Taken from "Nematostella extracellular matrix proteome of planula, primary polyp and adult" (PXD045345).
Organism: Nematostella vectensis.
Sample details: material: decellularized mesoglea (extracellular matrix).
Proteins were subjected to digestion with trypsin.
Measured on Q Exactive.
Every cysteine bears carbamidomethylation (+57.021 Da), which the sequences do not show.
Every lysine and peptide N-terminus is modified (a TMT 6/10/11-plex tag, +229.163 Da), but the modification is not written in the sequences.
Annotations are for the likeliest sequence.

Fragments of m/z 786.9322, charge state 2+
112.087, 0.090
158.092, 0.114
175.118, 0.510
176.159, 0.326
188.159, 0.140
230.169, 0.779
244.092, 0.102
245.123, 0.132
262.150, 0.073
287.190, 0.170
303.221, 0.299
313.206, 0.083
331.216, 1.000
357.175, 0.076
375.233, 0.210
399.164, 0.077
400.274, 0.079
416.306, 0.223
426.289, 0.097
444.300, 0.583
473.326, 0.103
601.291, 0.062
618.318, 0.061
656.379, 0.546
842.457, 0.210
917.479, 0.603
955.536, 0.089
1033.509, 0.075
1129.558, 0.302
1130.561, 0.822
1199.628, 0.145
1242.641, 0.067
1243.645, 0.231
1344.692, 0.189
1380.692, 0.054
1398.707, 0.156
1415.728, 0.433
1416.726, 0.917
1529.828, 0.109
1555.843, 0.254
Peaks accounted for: 175.12 y1 +R, 262.15 y2 +S, 375.23 y3 +L, 618.32 y5 +NE, 917.48 y7 +WL, 1129.56 y9 +PD, 1242.64 y10 +L, 331.22 b1 +T, 444.30 b2 +L, 656.38 b4 +PD, 842.46 b5 +W, 955.54 b6 +L, 158.09 y1-17, 245.12 y2-17, 601.29 y5-17, 426.29 b2-18, 303.22 a1, 416.31 a2, 244.09 internal NE, 357.18 internal LNE, 399.16 internal PDW, 112.09 immonium R-17, 230.17 whole tag
Best hit: TLPDWLNELSR, 0.99
Elemental formula: C68[13C]4H114N17[15N]O21
Calculated monoisotopic mass: 1571.8510 Da
Mass error: -0.8 ppm
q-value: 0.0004
Measured neutral mass: 1571.850 Da
Residues whose order the peaks leave open: P3-D4, N7-E8